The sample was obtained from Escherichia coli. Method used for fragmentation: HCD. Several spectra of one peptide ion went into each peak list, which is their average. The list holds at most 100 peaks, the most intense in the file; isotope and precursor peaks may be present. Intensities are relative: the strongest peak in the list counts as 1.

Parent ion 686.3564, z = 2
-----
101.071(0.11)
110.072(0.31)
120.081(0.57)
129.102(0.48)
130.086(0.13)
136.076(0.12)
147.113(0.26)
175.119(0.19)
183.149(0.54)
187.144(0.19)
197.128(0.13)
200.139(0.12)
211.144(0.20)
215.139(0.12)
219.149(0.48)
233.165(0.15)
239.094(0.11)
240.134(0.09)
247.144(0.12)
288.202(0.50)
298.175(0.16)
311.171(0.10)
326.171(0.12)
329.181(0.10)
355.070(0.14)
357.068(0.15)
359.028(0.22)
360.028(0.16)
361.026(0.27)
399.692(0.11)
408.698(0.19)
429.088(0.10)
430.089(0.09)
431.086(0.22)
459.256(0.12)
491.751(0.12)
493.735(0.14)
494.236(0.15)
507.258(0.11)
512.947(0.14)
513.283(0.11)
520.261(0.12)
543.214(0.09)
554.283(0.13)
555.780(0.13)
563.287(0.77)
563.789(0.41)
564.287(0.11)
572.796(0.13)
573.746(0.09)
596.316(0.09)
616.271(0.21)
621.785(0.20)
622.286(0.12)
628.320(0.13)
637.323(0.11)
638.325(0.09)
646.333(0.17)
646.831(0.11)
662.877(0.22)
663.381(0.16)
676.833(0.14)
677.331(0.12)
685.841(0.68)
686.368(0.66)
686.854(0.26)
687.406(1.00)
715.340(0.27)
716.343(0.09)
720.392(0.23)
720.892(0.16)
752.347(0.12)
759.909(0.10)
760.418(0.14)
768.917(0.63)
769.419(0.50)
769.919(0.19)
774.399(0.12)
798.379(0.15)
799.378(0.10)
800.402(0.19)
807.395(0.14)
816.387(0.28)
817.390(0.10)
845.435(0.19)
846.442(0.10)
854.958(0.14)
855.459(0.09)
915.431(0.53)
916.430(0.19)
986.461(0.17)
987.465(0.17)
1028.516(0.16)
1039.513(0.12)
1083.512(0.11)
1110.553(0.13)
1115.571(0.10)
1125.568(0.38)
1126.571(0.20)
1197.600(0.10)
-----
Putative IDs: {"FVPIN[Deamidated]GFHTGPGK": "99%"}
Modified residues: deamidation on N5
Chemical formula: C65H94N16O17
Theoretical neutral mass: 1370.6983 Da
Bond coverage: 7 of 12
From protein: Putative xanthine dehydrogenase FAD-binding subunit XdhB (xdhB, Q46800)
Matched peaks:
mz,ion
147.11,y1
459.26,y5
596.32,y6
800.40,y8
915.43,y9
1028.52,y10
1125.57,y11
563.29,y11++
247.14,b2
129.10,y1-H2O
130.09,y1-NH3
219.15,a2
326.17,internal PIN[Deamidated]
110.07,imm(H)
120.08,imm(F)
563.79,y11++ 13C
564.29,y11++ 13C2
916.43,y9 13C
1126.57,y11 13C